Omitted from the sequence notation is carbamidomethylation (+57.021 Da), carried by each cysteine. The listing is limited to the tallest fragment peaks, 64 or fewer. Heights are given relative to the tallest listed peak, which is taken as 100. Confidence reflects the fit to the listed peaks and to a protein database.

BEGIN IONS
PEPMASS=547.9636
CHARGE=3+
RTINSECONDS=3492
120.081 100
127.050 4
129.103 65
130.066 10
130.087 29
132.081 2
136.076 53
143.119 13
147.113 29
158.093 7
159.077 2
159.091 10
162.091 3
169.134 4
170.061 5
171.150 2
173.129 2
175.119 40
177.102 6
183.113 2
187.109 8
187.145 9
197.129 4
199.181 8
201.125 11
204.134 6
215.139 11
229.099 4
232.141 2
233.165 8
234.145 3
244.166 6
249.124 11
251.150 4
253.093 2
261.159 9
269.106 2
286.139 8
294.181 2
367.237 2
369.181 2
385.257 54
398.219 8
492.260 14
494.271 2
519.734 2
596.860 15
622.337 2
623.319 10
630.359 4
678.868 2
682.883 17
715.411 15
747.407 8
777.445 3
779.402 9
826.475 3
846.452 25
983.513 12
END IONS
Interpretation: GDILFLHMSKDPIR 99%
Formula: C74H120N20O20S
Precursor error: -1.1 ppm
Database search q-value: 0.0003
Observed mass: 1640.869 Da
Residues the ladder does not order: G1-I3, F5-L6, S9-D11, P12-I13
Fragment assignments:
ion	m/z
imm F	120.08
y1-17	158.09
y1	175.12
b3	286.14
y3	385.26
int FLH	398.22
y8^2+	492.26
y10^2+	622.34
y6	715.41
y7	846.45
y8	983.51

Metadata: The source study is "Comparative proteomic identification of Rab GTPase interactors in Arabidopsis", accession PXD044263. The sample material stems from Arabidopsis thaliana. Protease used: trypsin. Spectra from Q Exactive.